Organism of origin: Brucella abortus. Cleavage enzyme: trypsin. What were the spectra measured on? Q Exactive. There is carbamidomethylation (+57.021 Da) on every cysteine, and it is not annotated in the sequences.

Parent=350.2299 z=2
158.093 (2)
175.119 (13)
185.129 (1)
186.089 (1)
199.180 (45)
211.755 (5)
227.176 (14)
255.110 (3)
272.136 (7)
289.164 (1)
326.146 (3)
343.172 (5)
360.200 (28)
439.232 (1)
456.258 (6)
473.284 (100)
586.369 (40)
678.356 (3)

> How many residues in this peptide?
7 residues.

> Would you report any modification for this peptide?
No, none.

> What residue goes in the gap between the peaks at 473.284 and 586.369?
Peak-to-peak difference 113.085; matches leucine or isoleucine (L/I), residue mass 113.084.

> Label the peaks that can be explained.
- 175.12: y1
- 473.28: y5
- 586.37: y6
- 227.18: b2
- 158.09: y1-NH3
- 456.26: y5-NH3
- 199.18: a2

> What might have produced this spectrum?
#1 LIGAVAR: 95%

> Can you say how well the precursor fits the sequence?
+1.9 ppm, based on a calculated m/z of 350.2292.

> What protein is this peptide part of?
Sulfur carrier protein FdhD (fdhD, Q578I2), residues 189 to 195.